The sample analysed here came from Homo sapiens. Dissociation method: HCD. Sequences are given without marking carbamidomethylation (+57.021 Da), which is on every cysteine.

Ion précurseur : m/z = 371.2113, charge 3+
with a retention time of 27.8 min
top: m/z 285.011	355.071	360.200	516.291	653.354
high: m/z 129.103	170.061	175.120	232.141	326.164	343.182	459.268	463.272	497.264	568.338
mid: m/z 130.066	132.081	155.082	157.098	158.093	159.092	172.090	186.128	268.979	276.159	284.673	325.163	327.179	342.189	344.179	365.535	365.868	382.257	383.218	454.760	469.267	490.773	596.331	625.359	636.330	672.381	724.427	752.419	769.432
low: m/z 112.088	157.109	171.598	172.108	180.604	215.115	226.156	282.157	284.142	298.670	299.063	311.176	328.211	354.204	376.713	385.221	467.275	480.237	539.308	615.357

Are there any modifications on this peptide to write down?
The answer is no.

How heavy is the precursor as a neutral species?
Evaluating 3 × (m/z − 1.00728) gives 1110.612 Da.

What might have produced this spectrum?
#1 WRPGVGVQGR [99%]

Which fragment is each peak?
[(112.088, "imm(R-NH3)"), (129.103, "int. GV-CO"), (155.082, "int. PG"), (157.098, "int. GV"), (157.109, "y1-H2O"), (158.093, "y1-NH3"), (159.092, "imm(W)"), (172.090, "y3-NH3^2"), (175.120, "y1"), (180.604, "y3^2"), (215.115, "y2-NH3"), (232.141, "y2"), (298.670, "b5^2"), (326.164, "b2-NH3"), (327.179, "b6^2"), (342.189, "y3-H2O"), (360.200, "y3"), (365.535, "p-NH3^3"), (365.868, "p-NH3^3 13C"), (376.713, "b7^2"), (385.221, "y8^2"), (454.760, "y9-NH3^2"), (459.268, "y4"), (463.272, "y9^2"), (469.267, "a4"), (480.237, "b4-NH3"), (497.264, "b4"), (516.291, "y5"), (568.338, "a5"), (596.331, "b5"), (615.357, "y6"), (625.359, "a6"), (636.330, "b6-NH3"), (653.354, "b6"), (672.381, "y7"), (724.427, "a7"), (752.419, "b7"), (769.432, "y8")]

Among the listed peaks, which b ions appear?
b4, b5, b6 and b7.